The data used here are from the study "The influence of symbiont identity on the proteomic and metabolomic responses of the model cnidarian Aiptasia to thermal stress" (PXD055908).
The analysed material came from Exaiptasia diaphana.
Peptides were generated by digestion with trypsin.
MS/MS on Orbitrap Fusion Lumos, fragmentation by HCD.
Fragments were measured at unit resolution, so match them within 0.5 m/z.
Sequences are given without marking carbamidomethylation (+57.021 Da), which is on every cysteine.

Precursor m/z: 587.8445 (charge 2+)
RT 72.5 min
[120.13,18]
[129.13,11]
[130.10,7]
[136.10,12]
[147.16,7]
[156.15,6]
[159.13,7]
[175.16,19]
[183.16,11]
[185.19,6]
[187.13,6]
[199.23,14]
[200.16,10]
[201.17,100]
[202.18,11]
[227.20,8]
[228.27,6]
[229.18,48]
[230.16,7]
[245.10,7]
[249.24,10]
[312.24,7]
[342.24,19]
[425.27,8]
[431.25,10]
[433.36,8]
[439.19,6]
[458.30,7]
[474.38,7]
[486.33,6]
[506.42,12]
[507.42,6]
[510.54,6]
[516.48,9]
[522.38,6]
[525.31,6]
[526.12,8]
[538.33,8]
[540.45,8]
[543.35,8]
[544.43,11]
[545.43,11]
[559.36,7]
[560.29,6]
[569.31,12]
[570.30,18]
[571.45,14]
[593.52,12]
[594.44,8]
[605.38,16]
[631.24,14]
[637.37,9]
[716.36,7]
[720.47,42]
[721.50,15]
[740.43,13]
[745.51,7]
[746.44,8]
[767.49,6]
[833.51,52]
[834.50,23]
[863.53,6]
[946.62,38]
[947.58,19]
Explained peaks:
175.16 → y1
506.42 → y4
605.38 → y5
720.47 → y6
833.51 → y7
946.62 → y8
229.18 → b2
342.24 → b3
570.30 → b5
740.43 → b7
201.17 → a2
120.13 → imm. F
721.50 → y6 isotope
834.50 → y7 isotope
947.58 → y8 isotope
First choice: DILIDVAFLR
Certainty: secure
Monoisotopic mass: 1173.6758 Da | Matched intensity: 52% | Precursor neutral mass: 1173.674 Da | Residues the ladder does not order: D1-I2, F8-L9